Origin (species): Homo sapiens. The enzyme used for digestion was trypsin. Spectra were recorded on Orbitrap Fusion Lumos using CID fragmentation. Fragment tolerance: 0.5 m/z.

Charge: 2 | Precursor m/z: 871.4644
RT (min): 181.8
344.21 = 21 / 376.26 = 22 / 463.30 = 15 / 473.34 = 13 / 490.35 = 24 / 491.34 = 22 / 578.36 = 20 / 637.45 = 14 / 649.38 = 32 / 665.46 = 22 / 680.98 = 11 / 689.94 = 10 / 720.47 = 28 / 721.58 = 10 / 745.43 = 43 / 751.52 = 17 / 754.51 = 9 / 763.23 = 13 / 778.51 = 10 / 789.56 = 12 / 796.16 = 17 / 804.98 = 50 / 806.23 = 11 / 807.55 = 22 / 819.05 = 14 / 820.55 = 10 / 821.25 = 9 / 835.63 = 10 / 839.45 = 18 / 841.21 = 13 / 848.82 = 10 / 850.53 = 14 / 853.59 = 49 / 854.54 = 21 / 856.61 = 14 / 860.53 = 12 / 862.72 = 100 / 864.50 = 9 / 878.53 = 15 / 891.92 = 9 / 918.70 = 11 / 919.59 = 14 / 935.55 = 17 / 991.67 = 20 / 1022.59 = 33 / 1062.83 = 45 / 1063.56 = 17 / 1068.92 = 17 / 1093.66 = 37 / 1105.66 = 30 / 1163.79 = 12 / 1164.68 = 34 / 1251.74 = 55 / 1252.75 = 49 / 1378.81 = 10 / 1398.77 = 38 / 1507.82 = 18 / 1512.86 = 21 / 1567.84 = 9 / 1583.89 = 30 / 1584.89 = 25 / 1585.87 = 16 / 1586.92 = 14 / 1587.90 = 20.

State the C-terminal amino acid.
Arginine, symbol R.

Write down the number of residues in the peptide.
Length: 14 residues.

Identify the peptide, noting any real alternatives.
[TMT6plex]-NFSAASALNFPFAR (confidence 0.99)

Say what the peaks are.
490.35 -> y4, 637.45 -> y5, 751.52 -> y6, 864.50 -> y7, 935.55 -> y8, 1022.59 -> y9, 1093.66 -> y10, 1164.68 -> y11, 1251.74 -> y12, 1398.77 -> y13, 344.21 -> b1, 491.34 -> b2, 578.36 -> b3, 649.38 -> b4, 720.47 -> b5, 807.55 -> b6, 878.53 -> b7, 991.67 -> b8, 1105.66 -> b9, 1567.84 -> b13, 376.26 -> y3-NH3, 789.56 -> b6-H2O, 860.53 -> b7-H2O, 463.30 -> a2, 850.53 -> a7, 473.34 -> b2-H2O or y4-NH3, 862.72 -> precursor-H2O++, 721.58 -> b5 13C

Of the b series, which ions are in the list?
b1, b2, b3, b4, b5, b6, b7, b8, b9 and b13.

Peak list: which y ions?
y4, y5, y6, y7, y8, y9, y10, y11, y12 and y13.

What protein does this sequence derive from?
Microtubule-associated serine/threonine-protein kinase 3 (MAST3, O60307), residues 64 to 77.